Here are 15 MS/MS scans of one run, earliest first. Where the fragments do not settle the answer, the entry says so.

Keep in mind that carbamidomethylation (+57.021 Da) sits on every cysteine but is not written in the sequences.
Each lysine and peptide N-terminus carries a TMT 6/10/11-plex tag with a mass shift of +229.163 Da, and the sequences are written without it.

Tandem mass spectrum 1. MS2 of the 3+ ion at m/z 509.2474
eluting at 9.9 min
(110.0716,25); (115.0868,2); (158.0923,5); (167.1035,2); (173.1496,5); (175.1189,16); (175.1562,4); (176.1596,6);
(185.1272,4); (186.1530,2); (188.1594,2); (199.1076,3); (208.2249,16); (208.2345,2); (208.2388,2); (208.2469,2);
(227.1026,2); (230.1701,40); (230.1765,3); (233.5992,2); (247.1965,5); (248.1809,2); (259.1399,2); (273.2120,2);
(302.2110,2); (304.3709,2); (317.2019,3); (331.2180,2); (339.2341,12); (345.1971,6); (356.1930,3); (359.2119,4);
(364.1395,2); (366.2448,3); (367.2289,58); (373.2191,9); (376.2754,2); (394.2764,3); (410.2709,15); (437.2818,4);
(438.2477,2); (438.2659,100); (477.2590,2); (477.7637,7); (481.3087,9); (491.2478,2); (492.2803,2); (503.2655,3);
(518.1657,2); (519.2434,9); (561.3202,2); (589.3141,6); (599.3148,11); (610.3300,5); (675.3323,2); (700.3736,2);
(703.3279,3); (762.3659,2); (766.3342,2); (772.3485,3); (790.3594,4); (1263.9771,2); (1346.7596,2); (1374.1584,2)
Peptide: ECPSSHPEPTR
Estimated confidence: 0.99
Fragment assignments:
* 230.1701 = intact tag
* 110.0716 = immonium H
* 175.1189 = y1
* 599.3148 = y5
* 373.2191 = y3
* 519.2434 = b2
* 158.0923 = y1-NH3
* 359.2119 = b1
* 790.3594 = b5
* 772.3485 = b5-H2O
* 703.3279 = b4
* 356.1930 = y3-NH3
* 491.2478 = a2
* 762.3659 = a5
* 675.3323 = a4
* 331.2180 = a1
* 259.1399 = y2-NH3

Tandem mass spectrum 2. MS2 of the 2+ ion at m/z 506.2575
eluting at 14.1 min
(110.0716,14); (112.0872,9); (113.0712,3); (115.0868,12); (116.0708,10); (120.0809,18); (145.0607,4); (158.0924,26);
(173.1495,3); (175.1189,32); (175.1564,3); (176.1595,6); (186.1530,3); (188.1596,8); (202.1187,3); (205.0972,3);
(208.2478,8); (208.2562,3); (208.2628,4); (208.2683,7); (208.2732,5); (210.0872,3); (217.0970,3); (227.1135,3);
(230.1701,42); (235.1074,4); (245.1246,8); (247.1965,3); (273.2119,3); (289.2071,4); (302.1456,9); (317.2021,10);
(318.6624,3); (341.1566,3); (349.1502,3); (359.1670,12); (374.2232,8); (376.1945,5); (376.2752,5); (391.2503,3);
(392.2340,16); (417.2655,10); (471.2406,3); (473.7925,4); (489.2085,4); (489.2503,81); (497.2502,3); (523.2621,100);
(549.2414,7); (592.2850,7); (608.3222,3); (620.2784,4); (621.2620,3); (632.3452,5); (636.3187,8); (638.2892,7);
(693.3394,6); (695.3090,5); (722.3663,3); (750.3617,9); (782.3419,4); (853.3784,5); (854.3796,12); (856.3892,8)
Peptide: DGSFNSR
Estimated confidence: 0.80
Could also be: another sequence or form [0.20]
Fragment assignments:
* 523.2621 = y4
* 489.2503 = b3
* 230.1701 = intact tag
* 175.1189 = y1
* 158.0924 = y1-NH3
* 120.0809 = immonium F
* 359.1670 = y3-NH3
* 317.2021 = a1
* 112.0872 = immonium R-NH3
* 750.3617 = b5
* 245.1246 = y2-NH3
* 374.2232 = a2
* 636.3187 = b4
* 592.2850 = y5-H2O
* 376.1945 = y3
* 145.0607 = int(GS)
* 235.1074 = int(SF)
* 722.3663 = a5
* 608.3222 = a4
* 349.1502 = int(SFN)
* 217.0970 = int(SF-H2O)
* 471.2406 = b3-H2O
* 497.2502 = precursor-H2O^2+

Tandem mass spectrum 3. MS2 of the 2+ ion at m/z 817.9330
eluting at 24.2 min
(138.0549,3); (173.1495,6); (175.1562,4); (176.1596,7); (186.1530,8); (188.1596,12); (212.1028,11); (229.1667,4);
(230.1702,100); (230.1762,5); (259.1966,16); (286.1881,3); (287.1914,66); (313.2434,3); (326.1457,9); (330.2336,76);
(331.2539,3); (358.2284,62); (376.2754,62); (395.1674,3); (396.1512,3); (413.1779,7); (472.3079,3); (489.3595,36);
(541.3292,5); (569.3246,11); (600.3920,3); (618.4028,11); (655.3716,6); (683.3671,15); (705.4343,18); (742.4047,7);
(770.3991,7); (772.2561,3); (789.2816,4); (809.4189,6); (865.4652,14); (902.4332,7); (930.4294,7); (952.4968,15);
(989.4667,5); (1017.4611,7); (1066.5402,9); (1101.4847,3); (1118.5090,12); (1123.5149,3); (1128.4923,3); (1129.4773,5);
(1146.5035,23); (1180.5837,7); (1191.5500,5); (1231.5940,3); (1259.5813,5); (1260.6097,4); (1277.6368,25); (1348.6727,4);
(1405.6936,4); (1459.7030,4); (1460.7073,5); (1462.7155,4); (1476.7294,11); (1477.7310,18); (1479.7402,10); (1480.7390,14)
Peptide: GAPNNSCSEIK
Estimated confidence: 0.99
Fragment assignments:
* 230.1702 = intact tag
* 330.2336 = a2
* 287.1914 = b1
* 358.2284 = b2
* 376.2754 = y1
* 489.3595 = y2
* 1277.6368 = y9
* 1146.5035 = b9
* 705.4343 = y4
* 259.1966 = a1
* 952.4968 = y6
* 683.3671 = b5
* 865.4652 = y5
* 1118.5090 = a9
* 569.3246 = b4
* 618.4028 = y3
* 212.1028 = int(PN)
* 326.1457 = int(PNN)
* 1066.5402 = y7
* 930.4294 = b7
* 902.4332 = a7
* 1180.5837 = y8
* 742.4047 = a6
* 1017.4611 = b8
* 770.3991 = b6
* 413.1779 = int(PNNS)
* 809.4189 = precursor-NH3^2+
* 655.3716 = a5
* 1259.5813 = b10
* 541.3292 = a4
* 989.4667 = a8
* 1129.4773 = b9-NH3
* 1348.6727 = y10
* 1260.6097 = y9-NH3
* 1128.4923 = b9-H2O
* 600.3920 = y3-H2O
* 1231.5940 = a10

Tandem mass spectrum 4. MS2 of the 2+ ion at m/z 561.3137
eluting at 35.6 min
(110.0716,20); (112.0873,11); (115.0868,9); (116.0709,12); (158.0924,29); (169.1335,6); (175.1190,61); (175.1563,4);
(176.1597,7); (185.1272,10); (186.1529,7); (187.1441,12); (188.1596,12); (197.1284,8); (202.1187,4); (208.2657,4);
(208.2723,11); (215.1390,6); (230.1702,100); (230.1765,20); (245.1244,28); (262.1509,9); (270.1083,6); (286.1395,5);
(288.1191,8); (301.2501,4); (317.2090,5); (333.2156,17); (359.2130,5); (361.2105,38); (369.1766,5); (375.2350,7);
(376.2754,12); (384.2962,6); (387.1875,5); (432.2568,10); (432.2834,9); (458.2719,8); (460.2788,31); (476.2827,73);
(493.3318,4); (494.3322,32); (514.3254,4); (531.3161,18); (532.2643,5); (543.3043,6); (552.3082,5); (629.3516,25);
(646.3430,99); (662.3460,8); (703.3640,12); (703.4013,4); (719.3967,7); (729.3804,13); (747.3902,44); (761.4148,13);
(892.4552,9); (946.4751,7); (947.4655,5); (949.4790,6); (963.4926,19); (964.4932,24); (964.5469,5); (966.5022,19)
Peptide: MVADTISR
Estimated confidence: 0.99
Fragment assignments:
* 230.1702 = intact tag
* 646.3430 = b4
* 476.2827 = y4
* 175.1190 = y1
* 747.3902 = b5
* 361.2105 = b1
* 460.2788 = b2
* 158.0924 = y1-NH3
* 245.1244 = y2-NH3
* 531.3161 = b3
* 333.2156 = a1
* 729.3804 = b5-H2O
* 761.4148 = y7
* 187.1441 = int(TI-CO)
* 112.0873 = immonium R-NH3
* 262.1509 = y2
* 432.2834 = a2
* 197.1284 = int(TI-H2O)
* 288.1191 = int(ADT)
* 662.3460 = y6
* 458.2719 = y4-H2O
* 375.2350 = y3
* 719.3967 = a5
* 270.1083 = int(ADT-H2O)
* 215.1390 = int(TI)
* 286.1395 = int(VAD)
* 387.1875 = int(VADT)
* 552.3082 = precursor-H2O^2+

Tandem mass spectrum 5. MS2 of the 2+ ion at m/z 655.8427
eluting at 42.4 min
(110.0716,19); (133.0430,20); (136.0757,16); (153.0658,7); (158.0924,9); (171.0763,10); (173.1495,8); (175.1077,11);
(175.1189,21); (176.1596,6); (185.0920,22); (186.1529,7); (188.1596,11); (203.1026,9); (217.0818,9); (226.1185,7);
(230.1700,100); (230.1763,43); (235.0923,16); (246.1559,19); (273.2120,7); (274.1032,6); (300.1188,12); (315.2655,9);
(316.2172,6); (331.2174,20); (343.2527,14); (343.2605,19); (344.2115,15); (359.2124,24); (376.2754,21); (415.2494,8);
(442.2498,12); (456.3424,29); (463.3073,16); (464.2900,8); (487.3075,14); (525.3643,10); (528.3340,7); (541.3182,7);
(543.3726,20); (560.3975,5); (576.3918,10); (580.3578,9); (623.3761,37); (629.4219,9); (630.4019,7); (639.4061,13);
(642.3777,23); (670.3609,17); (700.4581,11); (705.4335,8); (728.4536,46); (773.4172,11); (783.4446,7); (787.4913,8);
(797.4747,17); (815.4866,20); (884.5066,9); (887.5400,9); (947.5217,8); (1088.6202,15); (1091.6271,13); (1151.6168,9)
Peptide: NALNMYEAR
Estimated confidence: 0.90
Fragment assignments:
* 230.1700 = intact tag
* 642.3777 = b4
* 175.1189 = y1
* 246.1559 = y2
* 136.0757 = immonium Y
* 344.2115 = b1
* 773.4172 = b5
* 158.0924 = y1-NH3
* 415.2494 = b2
* 528.3340 = b3
* 316.2172 = a1

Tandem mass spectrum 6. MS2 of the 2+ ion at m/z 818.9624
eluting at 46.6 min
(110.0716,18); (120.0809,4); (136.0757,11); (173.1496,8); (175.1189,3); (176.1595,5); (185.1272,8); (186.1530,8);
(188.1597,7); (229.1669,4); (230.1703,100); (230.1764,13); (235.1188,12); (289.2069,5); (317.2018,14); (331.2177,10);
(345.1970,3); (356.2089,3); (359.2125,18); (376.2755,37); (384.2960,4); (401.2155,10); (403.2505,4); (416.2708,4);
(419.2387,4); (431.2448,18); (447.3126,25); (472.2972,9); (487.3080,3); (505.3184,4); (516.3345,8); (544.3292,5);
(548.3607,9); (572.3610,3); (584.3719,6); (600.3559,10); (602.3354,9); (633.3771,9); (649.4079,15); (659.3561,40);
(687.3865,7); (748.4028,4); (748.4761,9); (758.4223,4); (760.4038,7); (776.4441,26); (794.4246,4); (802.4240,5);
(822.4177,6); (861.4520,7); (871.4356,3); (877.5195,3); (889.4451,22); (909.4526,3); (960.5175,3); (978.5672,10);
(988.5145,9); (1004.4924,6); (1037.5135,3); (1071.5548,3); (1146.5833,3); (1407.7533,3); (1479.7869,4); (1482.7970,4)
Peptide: SNLDTEVTTAK
Estimated confidence: 0.99
Fragment assignments:
* 230.1703 = intact tag
* 659.3561 = b4
* 376.2755 = y1
* 447.3126 = y2
* 889.4451 = b6
* 431.2448 = b2
* 649.4079 = y4
* 317.2018 = b1
* 978.5672 = y7
* 748.4761 = y5
* 988.5145 = b7
* 548.3607 = y3
* 516.3345 = a3
* 760.4038 = b5
* 861.4520 = a6
* 289.2069 = a1
* 544.3292 = b3
* 403.2505 = a2
* 877.5195 = y6
* 871.4356 = b6-H2O
* 960.5175 = a7
* 1071.5548 = b8-H2O
Probable second peptide in the scan: ELQSMADQEK [z=2] - b2 472.2972, y2 505.3184, b3 600.3559, y3 633.3771, b4 687.3865, y4 748.4028, b7 1004.4924, y7 1037.5135

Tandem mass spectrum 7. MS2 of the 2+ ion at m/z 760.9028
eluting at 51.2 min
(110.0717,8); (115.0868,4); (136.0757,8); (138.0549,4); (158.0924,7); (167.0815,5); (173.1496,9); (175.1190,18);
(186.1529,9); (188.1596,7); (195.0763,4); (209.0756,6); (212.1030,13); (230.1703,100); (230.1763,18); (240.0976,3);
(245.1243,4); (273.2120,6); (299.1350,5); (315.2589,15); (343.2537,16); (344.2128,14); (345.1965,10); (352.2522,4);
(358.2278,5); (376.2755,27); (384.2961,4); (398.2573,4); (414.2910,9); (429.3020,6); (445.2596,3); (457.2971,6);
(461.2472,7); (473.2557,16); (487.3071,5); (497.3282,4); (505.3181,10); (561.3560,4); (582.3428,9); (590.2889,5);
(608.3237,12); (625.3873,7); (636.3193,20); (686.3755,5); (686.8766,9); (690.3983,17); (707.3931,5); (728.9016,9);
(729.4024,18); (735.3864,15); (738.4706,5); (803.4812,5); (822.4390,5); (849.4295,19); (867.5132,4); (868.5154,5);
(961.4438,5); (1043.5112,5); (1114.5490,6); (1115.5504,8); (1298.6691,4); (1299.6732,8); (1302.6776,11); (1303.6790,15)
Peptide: LAM(+15.99)QLEEQASR
Estimated confidence: 0.90
Fragment assignments:
* 230.1703 = intact tag
* 175.1190 = y1
* 343.2537 = b1
* 315.2589 = a1
* 728.9016 = precursor-CH4SO^2+
* 414.2910 = b2
* 158.0924 = y1-NH3
* 461.2472 = y4
* 625.3873 = b4-CH4SO
* 1114.5490 = y10-CH4SO
* 590.2889 = y5
* 1043.5112 = y9-CH4SO
* 738.4706 = b5-CH4SO
* 867.5132 = b6-CH4SO
* 245.1243 = y2-NH3
* 497.3282 = b3-CH4SO

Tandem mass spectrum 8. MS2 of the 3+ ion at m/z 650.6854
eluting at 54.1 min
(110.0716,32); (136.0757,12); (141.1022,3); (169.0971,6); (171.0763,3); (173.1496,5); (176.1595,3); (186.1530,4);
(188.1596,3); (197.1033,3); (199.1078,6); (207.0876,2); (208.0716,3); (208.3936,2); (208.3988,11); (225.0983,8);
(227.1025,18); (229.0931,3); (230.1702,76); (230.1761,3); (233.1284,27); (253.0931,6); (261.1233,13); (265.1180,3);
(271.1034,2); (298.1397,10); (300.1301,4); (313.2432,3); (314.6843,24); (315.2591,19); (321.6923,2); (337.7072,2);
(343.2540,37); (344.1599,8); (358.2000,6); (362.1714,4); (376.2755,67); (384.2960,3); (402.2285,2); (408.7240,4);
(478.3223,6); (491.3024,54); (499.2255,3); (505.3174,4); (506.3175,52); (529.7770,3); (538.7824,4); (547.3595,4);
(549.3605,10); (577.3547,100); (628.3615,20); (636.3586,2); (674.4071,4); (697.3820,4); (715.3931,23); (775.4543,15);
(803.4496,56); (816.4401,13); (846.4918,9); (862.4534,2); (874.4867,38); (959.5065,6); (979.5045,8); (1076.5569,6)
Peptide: IYAPEAPYTSHDK
Estimated confidence: 0.99
Fragment assignments:
* 577.3547 = b3
* 230.1702 = intact tag
* 376.2755 = y1
* 803.4496 = b5
* 491.3024 = y2
* 506.3175 = b2
* 874.4867 = b6
* 343.2540 = b1
* 110.0716 = immonium H
* 233.1284 = int(PY-CO)
* 314.6843 = y3^2+
* 715.3931 = y4
* 628.3615 = y3
* 315.2591 = a1
* 227.1025 = int(PE)
* 775.4543 = a5
* 261.1233 = int(PY)
* 816.4401 = y5
* 136.0757 = immonium Y
* 549.3605 = a3
* 298.1397 = int(APE)
* 846.4918 = a6
* 344.1599 = int(PYT-H2O)
* 225.0983 = int(SH)
* 979.5045 = y6
* 253.0931 = int(HD)
* 358.2000 = y4^2+
* 478.3223 = a2
* 199.1078 = int(PE-CO)
* 169.0971 = int(AP)
* 1076.5569 = y7
* 362.1714 = int(PYT)
* 408.7240 = y5^2+
* 674.4071 = b4
* 538.7824 = y7^2+
* 697.3820 = y4-H2O
* 265.1180 = int(YT)
* 197.1033 = int(SH-CO)
* 529.7770 = y7-H2O^2+
* 141.1022 = int(AP-CO)
* 207.0876 = int(SH-H2O)

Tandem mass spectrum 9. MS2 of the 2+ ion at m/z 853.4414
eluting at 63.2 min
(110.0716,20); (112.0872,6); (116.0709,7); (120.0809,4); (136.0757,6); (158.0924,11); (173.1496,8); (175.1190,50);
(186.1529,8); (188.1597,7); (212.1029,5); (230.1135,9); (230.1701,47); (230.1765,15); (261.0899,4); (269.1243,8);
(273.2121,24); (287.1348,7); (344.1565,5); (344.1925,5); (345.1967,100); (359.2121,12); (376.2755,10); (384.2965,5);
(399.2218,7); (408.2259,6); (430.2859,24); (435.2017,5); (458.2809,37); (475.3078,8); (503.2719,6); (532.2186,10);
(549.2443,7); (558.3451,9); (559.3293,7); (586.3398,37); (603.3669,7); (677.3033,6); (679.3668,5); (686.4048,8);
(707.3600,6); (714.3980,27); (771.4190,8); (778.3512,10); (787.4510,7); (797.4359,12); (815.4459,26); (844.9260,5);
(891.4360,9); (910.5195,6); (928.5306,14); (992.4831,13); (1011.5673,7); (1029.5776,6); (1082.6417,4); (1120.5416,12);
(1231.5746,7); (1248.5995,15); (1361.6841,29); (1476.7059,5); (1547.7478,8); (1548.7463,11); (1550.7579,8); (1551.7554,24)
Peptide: DIQQTLTQNMER
Estimated confidence: 0.99
Fragment assignments:
* 345.1967 = b1
* 175.1190 = y1
* 230.1701 = intact tag
* 586.3398 = b3
* 458.2809 = b2
* 1361.6841 = y11
* 714.3980 = b4
* 815.4459 = b5
* 430.2859 = a2
* 1248.5995 = y10
* 928.5306 = b6
* 992.4831 = y8
* 797.4359 = b5-H2O
* 1120.5416 = y9
* 158.0924 = y1-NH3
* 778.3512 = y6
* 532.2186 = y4-NH3
* 891.4360 = y7
* 230.1135 = int(QT)
* 558.3451 = a3
* 686.4048 = a4
* 287.1348 = y2-NH3
* 1011.5673 = b7-H2O
* 787.4510 = a5
* 549.2443 = y4
* 1231.5746 = y10-NH3
* 1029.5776 = b7
* 910.5195 = b6-H2O
* 112.0872 = immonium R-NH3
* 677.3033 = y5
* 844.9260 = precursor-NH3^2+
* 344.1565 = int(TQN)
* 435.2017 = y3
* 212.1029 = int(QT-H2O)
* 261.0899 = int(ME)

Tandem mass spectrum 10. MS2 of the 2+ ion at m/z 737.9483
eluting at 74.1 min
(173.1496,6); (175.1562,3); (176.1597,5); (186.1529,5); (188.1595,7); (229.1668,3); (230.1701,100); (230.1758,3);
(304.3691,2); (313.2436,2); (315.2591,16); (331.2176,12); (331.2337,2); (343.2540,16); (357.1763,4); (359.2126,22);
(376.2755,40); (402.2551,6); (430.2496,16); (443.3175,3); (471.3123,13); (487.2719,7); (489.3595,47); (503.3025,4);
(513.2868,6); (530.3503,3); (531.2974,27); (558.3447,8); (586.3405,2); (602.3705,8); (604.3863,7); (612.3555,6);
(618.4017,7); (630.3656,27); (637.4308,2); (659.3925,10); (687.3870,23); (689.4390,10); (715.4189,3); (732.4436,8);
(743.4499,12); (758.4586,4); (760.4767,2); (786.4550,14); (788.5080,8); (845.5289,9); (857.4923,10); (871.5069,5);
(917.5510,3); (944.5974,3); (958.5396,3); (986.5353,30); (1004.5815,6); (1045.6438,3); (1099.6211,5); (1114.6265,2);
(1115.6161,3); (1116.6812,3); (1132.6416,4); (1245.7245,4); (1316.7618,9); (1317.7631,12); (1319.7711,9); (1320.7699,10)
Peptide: EATVIQDLK
Estimated confidence: 0.99
Fragment assignments:
* 230.1701 = intact tag
* 489.3595 = y2
* 376.2755 = y1
* 986.5353 = b7
* 630.3656 = b4
* 531.2974 = b3
* 359.2126 = b1
* 430.2496 = b2
* 331.2176 = a1
* 743.4499 = b5
* 845.5289 = y5
* 732.4436 = y4
* 602.3705 = a4
* 604.3863 = y3
* 612.3555 = b4-H2O
* 402.2551 = a2
* 513.2868 = b3-H2O
* 1099.6211 = b8
* 871.5069 = b6
* 503.3025 = a3
* 357.1763 = int(IQD)
* 1045.6438 = y7
* 715.4189 = y4-NH3
* 958.5396 = a7
* 1116.6812 = y8
* 944.5974 = y6

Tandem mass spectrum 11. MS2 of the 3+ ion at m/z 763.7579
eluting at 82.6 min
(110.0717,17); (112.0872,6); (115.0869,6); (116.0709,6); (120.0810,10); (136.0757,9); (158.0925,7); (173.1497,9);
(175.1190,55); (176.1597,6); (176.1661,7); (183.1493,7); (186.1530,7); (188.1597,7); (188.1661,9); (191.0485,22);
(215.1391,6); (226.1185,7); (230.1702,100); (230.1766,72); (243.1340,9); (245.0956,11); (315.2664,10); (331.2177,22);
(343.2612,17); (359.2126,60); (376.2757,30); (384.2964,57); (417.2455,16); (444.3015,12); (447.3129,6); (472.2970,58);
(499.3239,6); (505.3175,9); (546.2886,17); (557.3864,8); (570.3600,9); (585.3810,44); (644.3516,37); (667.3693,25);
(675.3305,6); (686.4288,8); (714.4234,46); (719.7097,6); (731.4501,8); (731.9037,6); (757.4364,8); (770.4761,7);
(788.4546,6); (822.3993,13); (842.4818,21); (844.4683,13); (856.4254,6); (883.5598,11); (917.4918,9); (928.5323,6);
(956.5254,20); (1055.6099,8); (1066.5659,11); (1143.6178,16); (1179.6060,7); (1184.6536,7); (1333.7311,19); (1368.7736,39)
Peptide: ELLEQNPGKFEELER
Estimated confidence: 0.99
Fragment assignments:
* 230.1702 = intact tag
* 359.2126 = b1
* 472.2970 = b2
* 175.1190 = y1
* 714.4234 = b4
* 585.3810 = b3
* 644.3516 = y14^3+
* 667.3693 = y9^2+
* 331.2177 = a1
* 842.4818 = b5
* 956.5254 = b6
* 1333.7311 = y9
* 546.2886 = y4
* 417.2455 = y3
* 822.3993 = y6
* 444.3015 = a2
* 120.0810 = immonium F
* 917.4918 = int(PGKFEE)
* 557.3864 = a3
* 686.4288 = a4
* 158.0925 = y1-NH3
* 112.0872 = immonium R-NH3
* 675.3305 = y5
* 788.4546 = int(PGKFE)
* 928.5323 = a6

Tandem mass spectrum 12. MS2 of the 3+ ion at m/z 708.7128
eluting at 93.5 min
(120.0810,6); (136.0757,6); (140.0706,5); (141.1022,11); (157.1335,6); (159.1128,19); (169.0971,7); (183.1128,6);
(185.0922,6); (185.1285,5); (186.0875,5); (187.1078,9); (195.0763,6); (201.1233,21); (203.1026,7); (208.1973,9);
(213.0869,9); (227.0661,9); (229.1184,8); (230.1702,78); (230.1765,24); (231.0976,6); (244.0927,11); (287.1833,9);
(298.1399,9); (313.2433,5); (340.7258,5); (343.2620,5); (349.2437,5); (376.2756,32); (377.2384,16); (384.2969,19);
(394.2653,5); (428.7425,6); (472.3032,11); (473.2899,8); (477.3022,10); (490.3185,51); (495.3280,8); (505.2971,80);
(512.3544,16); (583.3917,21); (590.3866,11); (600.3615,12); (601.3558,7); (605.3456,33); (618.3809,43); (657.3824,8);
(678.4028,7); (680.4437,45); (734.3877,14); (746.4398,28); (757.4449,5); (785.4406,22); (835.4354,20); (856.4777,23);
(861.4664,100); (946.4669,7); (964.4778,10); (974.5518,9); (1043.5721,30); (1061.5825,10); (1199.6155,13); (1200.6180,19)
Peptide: FQIQDISVETEDNK
Estimated confidence: 0.99
Fragment assignments:
* 861.4664 = b5
* 505.2971 = b2
* 230.1702 = intact tag
* 490.3185 = y2
* 618.3809 = b3
* 605.3456 = y3
* 376.2756 = y1
* 1043.5721 = b7-H2O
* 746.4398 = b4
* 201.1233 = int(IS)
* 835.4354 = y5
* 159.1128 = int(SV-CO)
* 377.2384 = b1
* 734.3877 = y4
* 590.3866 = a3
* 244.0927 = int(QD)
* 1061.5825 = b7
* 964.4778 = y6
* 477.3022 = a2
* 213.0869 = int(ET-H2O)
* 974.5518 = b6
* 187.1078 = int(SV)
* 473.2899 = y2-NH3
* 229.1184 = int(DI)
* 946.4669 = y6-H2O
* 601.3558 = b3-NH3
* 169.0971 = int(SV-H2O)
* 203.1026 = int(ET-CO)
* 231.0976 = int(ET)
* 183.1128 = int(IS-H2O)
* 120.0810 = immonium F
* 349.2437 = a1

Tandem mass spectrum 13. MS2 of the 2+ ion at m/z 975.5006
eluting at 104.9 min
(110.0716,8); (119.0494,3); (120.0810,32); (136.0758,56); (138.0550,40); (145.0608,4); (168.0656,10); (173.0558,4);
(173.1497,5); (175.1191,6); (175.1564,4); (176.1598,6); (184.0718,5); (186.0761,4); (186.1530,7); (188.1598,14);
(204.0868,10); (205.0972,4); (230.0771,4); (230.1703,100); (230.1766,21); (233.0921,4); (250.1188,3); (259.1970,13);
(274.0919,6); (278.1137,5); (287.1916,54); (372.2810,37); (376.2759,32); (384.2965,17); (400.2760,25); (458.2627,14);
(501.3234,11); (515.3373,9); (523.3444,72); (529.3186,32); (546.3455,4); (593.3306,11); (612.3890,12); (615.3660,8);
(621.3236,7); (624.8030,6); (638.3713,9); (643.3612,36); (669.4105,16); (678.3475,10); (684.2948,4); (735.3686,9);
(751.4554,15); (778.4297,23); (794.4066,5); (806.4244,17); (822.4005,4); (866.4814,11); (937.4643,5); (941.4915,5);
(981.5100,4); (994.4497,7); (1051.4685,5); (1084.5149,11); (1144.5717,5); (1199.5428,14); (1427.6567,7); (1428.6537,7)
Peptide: GIENYYDDLDFK
Estimated confidence: 0.99
Fragment assignments:
* 230.1703 = intact tag
* 523.3444 = y2
* 136.0758 = immonium Y
* 287.1916 = b1
* 372.2810 = a2
* 643.3612 = b4
* 376.2759 = y1
* 120.0810 = immonium F
* 529.3186 = b3
* 400.2760 = b2
* 778.4297 = a5
* 806.4244 = b5
* 751.4554 = y4
* 1199.5428 = b8
* 259.1970 = a1
* 501.3234 = a3
* 1084.5149 = b7
* 866.4814 = y5
* 638.3713 = y3
* 615.3660 = a4
* 1428.6537 = b10 isotope
* 1427.6567 = b10
* 278.1137 = int(NY)
* 1144.5717 = y7
* 981.5100 = y6
* 250.1188 = int(NY-CO)

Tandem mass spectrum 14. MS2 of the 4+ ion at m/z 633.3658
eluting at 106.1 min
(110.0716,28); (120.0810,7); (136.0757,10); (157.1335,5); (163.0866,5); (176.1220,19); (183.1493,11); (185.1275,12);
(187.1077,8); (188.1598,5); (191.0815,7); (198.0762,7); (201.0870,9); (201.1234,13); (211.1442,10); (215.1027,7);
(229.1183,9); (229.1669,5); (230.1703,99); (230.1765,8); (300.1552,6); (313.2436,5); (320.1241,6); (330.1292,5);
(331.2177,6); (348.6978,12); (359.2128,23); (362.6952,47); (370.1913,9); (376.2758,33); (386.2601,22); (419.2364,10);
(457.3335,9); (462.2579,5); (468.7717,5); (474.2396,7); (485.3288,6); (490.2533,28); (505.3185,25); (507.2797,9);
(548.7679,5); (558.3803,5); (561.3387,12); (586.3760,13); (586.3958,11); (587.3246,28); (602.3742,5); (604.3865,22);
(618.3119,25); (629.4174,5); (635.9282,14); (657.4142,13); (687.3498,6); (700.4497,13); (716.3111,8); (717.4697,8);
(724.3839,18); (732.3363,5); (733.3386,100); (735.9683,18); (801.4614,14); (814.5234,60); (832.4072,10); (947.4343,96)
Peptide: EMQDVDLAEVKPLVEK
Estimated confidence: 0.99
Fragment assignments:
* 733.3386 = b4
* 230.1703 = intact tag
* 947.4343 = b6
* 814.5234 = y5
* 376.2758 = y1
* 490.2533 = b2
* 505.3185 = y2
* 618.3119 = b3
* 359.2128 = b1
* 604.3865 = y3
* 735.9683 = y9^2+
* 635.9282 = y7^2+
* 700.4497 = y8^2+
* 657.4142 = int(AEVK)
* 201.1234 = int(DL-CO)
* 586.3760 = y3-H2O
* 185.1275 = int(LA)
* 586.3958 = y6^2+
* 183.1493 = int(PL-CO)
* 832.4072 = b5
* 211.1442 = int(PL)
* 457.3335 = int(VK)
* 229.1183 = int(DL)
* 201.0870 = int(AE)
* 187.1077 = int(DV-CO)
* 717.4697 = y4
* 716.3111 = b4-NH3
* 215.1027 = int(DV)
* 331.2177 = a1
* 300.1552 = int(DLA)
* 157.1335 = int(LA-CO)
* 330.1292 = int(DVD)
* 462.2579 = a2

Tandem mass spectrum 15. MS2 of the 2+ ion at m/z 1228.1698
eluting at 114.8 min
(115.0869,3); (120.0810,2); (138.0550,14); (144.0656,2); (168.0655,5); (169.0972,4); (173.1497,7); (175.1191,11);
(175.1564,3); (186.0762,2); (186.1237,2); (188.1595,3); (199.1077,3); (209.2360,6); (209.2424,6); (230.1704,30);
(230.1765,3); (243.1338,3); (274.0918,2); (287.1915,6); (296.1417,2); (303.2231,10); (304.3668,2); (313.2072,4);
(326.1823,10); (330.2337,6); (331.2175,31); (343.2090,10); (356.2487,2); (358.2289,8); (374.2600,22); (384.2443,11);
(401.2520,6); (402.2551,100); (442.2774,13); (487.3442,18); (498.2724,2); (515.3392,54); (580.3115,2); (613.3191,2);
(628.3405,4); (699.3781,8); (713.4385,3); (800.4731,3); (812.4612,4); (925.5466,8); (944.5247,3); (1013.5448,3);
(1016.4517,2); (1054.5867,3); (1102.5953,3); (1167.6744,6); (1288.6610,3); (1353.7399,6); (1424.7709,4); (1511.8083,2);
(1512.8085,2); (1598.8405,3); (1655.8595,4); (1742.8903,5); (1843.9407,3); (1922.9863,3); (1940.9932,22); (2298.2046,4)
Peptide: TALPTSGSSAGELELLAGEVPAR
Estimated confidence: 0.99
Fragment assignments:
* 402.2551 = b2
* 515.3392 = b3
* 331.2175 = b1
* 230.1704 = intact tag
* 374.2600 = a2
* 1940.9932 = y20
* 487.3442 = a3
* 442.2774 = y4
* 384.2443 = b2-H2O
* 175.1191 = y1
* 303.2231 = a1
* 326.1823 = y3-NH3
* 343.2090 = y3
* 925.5466 = y9
* 699.3781 = y7
* 1167.6744 = y11
* 1353.7399 = y13
* 1742.8903 = y18
* 169.0972 = int(PA)
* 628.3405 = y6
* 812.4612 = y8
* 1424.7709 = y14
* 1655.8595 = y17
* 1288.6610 = b12
* 199.1077 = int(PT)
* 1054.5867 = y10
* 1102.5953 = b10
* 1843.9407 = y19
* 243.1338 = int(EL)
* 944.5247 = b8
* 1598.8405 = y16
* 1922.9863 = y20-H2O
* 713.4385 = b5
* 800.4731 = b6
* 1013.5448 = b9-H2O
* 1512.8085 = y15 isotope
* 1511.8083 = y15

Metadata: The sample was prepared from Homo sapiens. Human cells were infected with SARS-CoV-2 and their proteome and translatome were profiled at 2, 6, 10 and 24 hours after infection. Samples were multiplexed with TMT labelling, with a bridge channel of control sample, and the pooled multiplex was fractionated by high-pH reversed-phase chromatography. Sample conditions: run type: fraction series; material: cells; fraction: 3. The proteins underwent trypsin digestion. Spectra were recorded on Q Exactive HF using HCD fragmentation.